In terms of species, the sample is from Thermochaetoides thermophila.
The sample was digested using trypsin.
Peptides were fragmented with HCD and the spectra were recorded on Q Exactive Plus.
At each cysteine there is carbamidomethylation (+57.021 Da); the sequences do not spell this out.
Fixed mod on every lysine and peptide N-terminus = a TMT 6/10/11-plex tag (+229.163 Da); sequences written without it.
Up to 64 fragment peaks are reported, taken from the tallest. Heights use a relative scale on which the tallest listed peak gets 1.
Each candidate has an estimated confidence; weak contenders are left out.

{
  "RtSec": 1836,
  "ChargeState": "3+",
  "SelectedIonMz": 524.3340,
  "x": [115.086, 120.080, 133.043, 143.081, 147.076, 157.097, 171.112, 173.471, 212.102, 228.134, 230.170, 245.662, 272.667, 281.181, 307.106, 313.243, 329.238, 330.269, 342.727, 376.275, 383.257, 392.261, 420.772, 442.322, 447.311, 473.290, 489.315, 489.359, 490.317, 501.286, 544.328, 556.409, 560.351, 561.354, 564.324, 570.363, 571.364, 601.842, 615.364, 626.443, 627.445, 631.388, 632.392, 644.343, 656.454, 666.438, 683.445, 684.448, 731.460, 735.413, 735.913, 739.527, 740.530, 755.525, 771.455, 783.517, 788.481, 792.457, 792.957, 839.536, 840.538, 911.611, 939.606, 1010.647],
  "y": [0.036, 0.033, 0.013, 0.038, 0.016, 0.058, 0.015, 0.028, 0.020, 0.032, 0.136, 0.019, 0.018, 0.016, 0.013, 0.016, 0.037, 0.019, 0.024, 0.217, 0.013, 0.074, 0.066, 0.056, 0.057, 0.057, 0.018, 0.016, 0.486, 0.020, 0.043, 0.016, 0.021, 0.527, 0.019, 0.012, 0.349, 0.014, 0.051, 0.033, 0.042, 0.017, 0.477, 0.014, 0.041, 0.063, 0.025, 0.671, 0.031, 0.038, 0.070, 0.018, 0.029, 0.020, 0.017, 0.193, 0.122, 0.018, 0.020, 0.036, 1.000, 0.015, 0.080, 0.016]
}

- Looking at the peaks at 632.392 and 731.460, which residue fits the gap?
  The residue matching the gap of 99.068 is valine (V), residue mass 99.068.

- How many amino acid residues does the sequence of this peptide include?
  The peptide has 11 residues.

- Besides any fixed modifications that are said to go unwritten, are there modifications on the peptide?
  No, there is none to report.

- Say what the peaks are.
  115.086 internal-AA-CO, 143.081 internal-AA, 157.097 internal-VG, 171.112 internal-VA, 228.134 internal-GVA, 230.170 cleaved tag, 245.662 y2(2+), 272.667 y3-NH3(2+), 281.181 y3(2+), 329.238 b1, 376.275 y1, 442.322 b2, 473.290 y2-NH3, 490.317 y2, 544.328 y3-NH3, 561.354 y3, 571.364 b3, 615.364 y4-NH3, 632.392 y4, 656.454 a4, 666.438 b4-H2O, 684.448 b4, 731.460 y5, 755.525 a5, 771.455 y6-NH3, 783.517 b5, 788.481 y6, 840.538 b6, 911.611 a7, 939.606 b7, 1010.647 b8

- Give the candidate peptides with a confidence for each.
  VLELVGVAANK (99%)